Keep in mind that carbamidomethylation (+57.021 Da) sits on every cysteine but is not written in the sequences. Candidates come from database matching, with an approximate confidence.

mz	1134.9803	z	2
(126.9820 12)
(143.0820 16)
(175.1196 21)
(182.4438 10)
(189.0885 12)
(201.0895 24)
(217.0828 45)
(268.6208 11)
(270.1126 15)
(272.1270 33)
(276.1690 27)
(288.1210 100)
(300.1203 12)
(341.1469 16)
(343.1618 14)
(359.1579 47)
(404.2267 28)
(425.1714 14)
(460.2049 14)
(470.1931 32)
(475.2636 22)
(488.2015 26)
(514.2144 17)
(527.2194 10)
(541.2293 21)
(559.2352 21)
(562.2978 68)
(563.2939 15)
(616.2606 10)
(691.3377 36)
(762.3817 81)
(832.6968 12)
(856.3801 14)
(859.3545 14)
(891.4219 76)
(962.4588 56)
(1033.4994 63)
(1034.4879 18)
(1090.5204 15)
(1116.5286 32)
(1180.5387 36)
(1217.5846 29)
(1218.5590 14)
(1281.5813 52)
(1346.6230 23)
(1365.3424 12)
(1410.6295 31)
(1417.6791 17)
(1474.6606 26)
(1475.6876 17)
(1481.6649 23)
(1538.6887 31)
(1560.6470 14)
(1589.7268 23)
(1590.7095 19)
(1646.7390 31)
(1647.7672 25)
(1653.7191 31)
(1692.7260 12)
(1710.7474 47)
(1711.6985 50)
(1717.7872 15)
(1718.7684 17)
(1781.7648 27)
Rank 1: SEAAEAGN[Deamidated]GAETM[Oxidation]AAEAESAQTR
Chance of being right: 99%
Molecular formula: C87H141N27O42S
Mass error: +0.5 ppm
Bond coverage: 21 of 22
Protein's organism: Homo sapiens
Precursor neutral mass: 2267.946 Da
Residues whose order the peaks leave open: S1-E2
Fragment assignments: [(175.1196, "y1"), (276.1690, "y2"), (404.2267, "y3"), (475.2636, "y4"), (562.2978, "y5"), (691.3377, "y6"), (762.3817, "y7"), (891.4219, "y8"), (962.4588, "y9"), (1033.4994, "y10"), (1180.5387, "y11"), (1281.5813, "y12"), (1410.6295, "y13"), (1481.6649, "y14"), (1538.6887, "y15"), (1653.7191, "y16"), (1710.7474, "y17"), (1781.7648, "y18"), (217.0828, "b2"), (288.1210, "b3"), (359.1579, "b4"), (488.2015, "b5"), (559.2352, "b6"), (616.2606, "b7"), (859.3545, "b10"), (1116.5286, "y11-CH4SO"), (1217.5846, "y12-CH4SO"), (1346.6230, "y13-CH4SO"), (1646.7390, "y17-CH4SO"), (1692.7260, "y17-H2O"), (270.1126, "b3-H2O"), (341.1469, "b4-H2O"), (470.1931, "b5-H2O"), (541.2293, "b6-H2O"), (189.0885, "a2"), (460.2049, "a5"), (143.0820, "int. AA"), (201.0895, "int. EA"), (272.1270, "int. EAA"), (343.1618, "int. AAEA")]

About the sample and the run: Material from Homo sapiens was analysed. The sample: strain: LNCaP; material: cells; health: prostate cancer; genotype: overexpression of 3xFlag-VSTM2L; treatment: anti-Flag pull-down of VSTM2L; extract: anti-Flag immunoprecipitate, gel bands. Proteolytic enzyme: trypsin. Mass spectrometer Q Exactive HF, fragmentation HCD.